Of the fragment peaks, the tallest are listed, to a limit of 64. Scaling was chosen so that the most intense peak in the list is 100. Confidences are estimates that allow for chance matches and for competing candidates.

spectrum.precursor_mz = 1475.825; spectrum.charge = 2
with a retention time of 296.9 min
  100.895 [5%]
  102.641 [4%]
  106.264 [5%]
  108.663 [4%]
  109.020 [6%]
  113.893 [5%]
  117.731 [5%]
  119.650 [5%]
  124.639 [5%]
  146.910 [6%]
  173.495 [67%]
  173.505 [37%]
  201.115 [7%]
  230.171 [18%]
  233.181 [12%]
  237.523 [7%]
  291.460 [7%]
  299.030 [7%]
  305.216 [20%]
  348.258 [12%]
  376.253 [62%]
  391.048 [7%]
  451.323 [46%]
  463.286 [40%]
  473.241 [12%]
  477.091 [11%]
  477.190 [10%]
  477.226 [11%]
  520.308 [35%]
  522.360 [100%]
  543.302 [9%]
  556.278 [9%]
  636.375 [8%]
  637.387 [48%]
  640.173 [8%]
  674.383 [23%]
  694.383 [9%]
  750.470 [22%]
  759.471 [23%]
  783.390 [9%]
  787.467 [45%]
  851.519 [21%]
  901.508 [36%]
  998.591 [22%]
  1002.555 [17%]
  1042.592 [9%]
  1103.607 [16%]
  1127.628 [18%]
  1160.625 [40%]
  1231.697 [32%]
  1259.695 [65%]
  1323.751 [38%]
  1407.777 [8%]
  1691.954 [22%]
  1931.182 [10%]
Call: (+304.21)-ASGPGLNTTGVPASLPVEFTIDAK(+304.21)
Estimated confidence: firm, 99%
Elemental formula: C120[13C]14H218N28[15N]4O41
Share of listed intensity explained: 71%
Bonds covered: 18 of 23
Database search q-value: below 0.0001
Source protein: Filamin-A (Flna, Q8BTM8)
Protein's organism: Mus musculus
Stretches of unproven order: P4-G5, P12-L15, P16-V17
Peak identities: 451.323: y1, 522.360: y2, 637.387: y3, 750.470: y4, 851.519: y5, 998.591: y6, 1127.628: y7, 1323.751: y9, 1691.954: y13, 376.253: b1, 463.286: b2, 520.308: b3, 674.383: b5, 787.467: b6, 901.508: b7, 1002.555: b8, 1103.607: b9, 1160.625: b10, 1259.695: b11, 348.258: a1, 759.471: a6, 1231.697: a11, 473.241: internal-PVEF, 305.216: cleaved tag

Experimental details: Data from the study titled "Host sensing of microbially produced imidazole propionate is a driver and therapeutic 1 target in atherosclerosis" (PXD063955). Sample: Mus musculus. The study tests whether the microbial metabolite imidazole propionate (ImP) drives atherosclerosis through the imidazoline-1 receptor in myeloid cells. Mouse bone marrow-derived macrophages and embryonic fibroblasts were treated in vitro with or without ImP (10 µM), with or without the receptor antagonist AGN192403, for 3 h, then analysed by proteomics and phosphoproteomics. Proteins were proteolysed with trypsin. Acquisition details: instrument Orbitrap Fusion, fragmentation HCD.